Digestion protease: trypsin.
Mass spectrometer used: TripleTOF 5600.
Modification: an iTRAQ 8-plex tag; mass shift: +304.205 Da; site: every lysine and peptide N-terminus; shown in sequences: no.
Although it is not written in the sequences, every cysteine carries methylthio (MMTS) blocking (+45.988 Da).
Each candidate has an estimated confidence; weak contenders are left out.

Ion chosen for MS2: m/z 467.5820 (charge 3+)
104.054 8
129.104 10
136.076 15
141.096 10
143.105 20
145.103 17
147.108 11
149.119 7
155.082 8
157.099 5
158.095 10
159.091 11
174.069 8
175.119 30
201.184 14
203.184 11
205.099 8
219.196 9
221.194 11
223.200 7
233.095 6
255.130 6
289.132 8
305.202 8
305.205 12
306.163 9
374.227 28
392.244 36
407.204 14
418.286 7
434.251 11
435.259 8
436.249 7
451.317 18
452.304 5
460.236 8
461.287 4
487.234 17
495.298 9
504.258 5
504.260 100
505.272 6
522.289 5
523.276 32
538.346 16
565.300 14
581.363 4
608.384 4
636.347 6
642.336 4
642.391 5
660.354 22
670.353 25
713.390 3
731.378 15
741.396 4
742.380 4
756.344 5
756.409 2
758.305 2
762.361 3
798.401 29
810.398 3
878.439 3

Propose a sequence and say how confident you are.
SMFAGVPTMR
Posterior probability: 0.99
Alternatives: nothing close

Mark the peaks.
104.05 [immonium M] | 158.10 [y1-NH3] | 175.12 [y1] | 205.10 [TM-CO internal] | 233.10 [TM internal] | 289.13 [y2-NH3] | 306.16 [y2] | 392.24 [b1] | 407.20 [y3] | 487.23 [y4-NH3] | 495.30 [a2] | 504.26 [y4] | 505.27 [b2-H2O] | 523.28 [b2] | 642.34 [y6-H2O] | 660.35 [y6] | 670.35 [b3] | 713.39 [y7-H2O] | 731.38 [y7] | 741.40 [b4] | 798.40 [b5] | 878.44 [y8]

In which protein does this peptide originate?
Surfeit locus protein 4 (SURF4, O15260), residues 140 to 149.

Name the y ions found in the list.
y1, y2, y3, y4, y6, y7 and y8.

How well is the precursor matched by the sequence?
Theory gives m/z 467.5826; the error is then -1.2 ppm.